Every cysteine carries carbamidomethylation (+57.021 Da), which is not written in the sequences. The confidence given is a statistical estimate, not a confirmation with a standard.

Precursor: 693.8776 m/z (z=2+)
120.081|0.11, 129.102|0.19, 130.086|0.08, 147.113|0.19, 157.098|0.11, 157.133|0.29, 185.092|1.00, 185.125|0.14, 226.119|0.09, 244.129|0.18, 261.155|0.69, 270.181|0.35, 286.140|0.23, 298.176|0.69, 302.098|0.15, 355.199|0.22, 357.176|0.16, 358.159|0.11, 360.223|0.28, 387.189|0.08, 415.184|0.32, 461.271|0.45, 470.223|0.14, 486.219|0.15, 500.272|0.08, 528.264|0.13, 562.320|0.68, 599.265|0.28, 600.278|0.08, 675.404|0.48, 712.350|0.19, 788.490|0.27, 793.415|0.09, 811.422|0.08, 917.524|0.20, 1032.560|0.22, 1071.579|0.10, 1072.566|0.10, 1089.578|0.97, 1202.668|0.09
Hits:
1) [Acetyl]-AALGDELLTTVNK	99%
Modifications: acetylation on the N-terminus
Chemical formula: C60H103N15O22
Calculated monoisotopic mass: 1385.7402 Da
Mass error: +0.3 ppm
Bonds covered: 11 of 12
Observed mass: 1385.741 Da
Assignments: 129.102 -> y1-H2O, 130.086 -> y1-NH3, 147.113 -> y1, 157.098 -> a2, 185.092 -> b2, 244.129 -> y2-NH3, 261.155 -> y2, 270.181 -> a3, 286.140 -> internal LGD, 298.176 -> b3, 302.098 -> internal GDE, 355.199 -> b4, 357.176 -> internal ALGD, 358.159 -> internal DEL, 360.223 -> y3, 415.184 -> internal LGDE, 461.271 -> y4, 470.223 -> b5, 562.320 -> y5, 599.265 -> b6, 675.404 -> y6, 712.350 -> b7, 788.490 -> y7, 917.524 -> y8, 1032.560 -> y9, 1089.578 -> y10, 1202.668 -> y11

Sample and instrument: Sample origin: Sporothrix sp. enzyme=trypsin. Acquisition details: instrument Orbitrap Exploris 480, fragmentation HCD.